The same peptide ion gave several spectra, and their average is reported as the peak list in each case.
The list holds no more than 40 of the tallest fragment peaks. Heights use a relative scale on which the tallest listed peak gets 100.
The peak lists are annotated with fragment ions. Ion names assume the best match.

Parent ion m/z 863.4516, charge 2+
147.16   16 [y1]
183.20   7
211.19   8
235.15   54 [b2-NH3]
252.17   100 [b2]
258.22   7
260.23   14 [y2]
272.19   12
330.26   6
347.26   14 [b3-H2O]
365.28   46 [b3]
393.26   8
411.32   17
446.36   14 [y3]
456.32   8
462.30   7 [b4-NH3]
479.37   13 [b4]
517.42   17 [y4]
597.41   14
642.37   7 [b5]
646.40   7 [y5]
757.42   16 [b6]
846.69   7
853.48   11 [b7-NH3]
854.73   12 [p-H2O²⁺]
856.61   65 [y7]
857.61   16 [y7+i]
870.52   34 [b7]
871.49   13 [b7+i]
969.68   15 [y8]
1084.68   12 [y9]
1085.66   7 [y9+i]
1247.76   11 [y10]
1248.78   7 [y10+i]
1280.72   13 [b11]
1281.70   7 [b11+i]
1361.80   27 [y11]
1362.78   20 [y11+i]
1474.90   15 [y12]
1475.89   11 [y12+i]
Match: NHINYDIPLEAWIK
Match confidence: 0.99
PTMs: none | Chemical formula: C81H120N20O22 | Explained intensity: 87% | Backbone bonds with an ion: 11 of 13 | Residues the ladder does not order: N1-H2, P8-L9

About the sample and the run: Organism: Zea mays. Spectra were acquired by HCD fragmentation. Fragments were measured at unit resolution, so match them within 0.5 m/z.